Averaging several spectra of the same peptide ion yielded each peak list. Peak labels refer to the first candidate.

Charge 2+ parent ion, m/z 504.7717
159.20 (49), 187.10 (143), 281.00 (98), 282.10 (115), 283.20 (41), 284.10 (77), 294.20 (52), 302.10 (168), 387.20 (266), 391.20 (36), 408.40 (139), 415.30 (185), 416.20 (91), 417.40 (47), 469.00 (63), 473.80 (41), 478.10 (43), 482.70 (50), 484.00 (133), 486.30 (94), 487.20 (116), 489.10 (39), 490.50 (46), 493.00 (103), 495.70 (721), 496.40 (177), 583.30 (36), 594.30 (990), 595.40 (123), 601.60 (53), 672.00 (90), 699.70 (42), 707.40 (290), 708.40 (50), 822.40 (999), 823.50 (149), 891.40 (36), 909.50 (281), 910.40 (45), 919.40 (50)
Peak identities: y2 (294.20) | y3 (408.40) | y5 (594.30) | y6 (707.40) | y7 (822.40) | y8 (909.50) | b2 (187.10) | b3 (302.10) | b4 (415.30) | y3-NH3 (391.20) | y8-H2O (891.40) | b3-H2O (284.10) | b6-H2O (583.30) | a2 (159.20) | a4 (387.20) | precursor-H2O^2+ (495.70) | y5 isotope (595.40) | y6 isotope (708.40) | y7 isotope (823.50) | y8 isotope (910.40)
Proposed peptide: VSDISVNFK (99%)
Modified residues: none
Chemical formula: C45H73N11O15
Calculated mass: 1007.5288 Da
Matched intensity: 76%
Protein match: Protein sey1 (sey1, Q9UTE0)
Residues: 629-637

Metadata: Sample: Schizosaccharomyces pombe. Ions fragmented via CID. Fragment masses are of low resolution, good to about 0.5 m/z.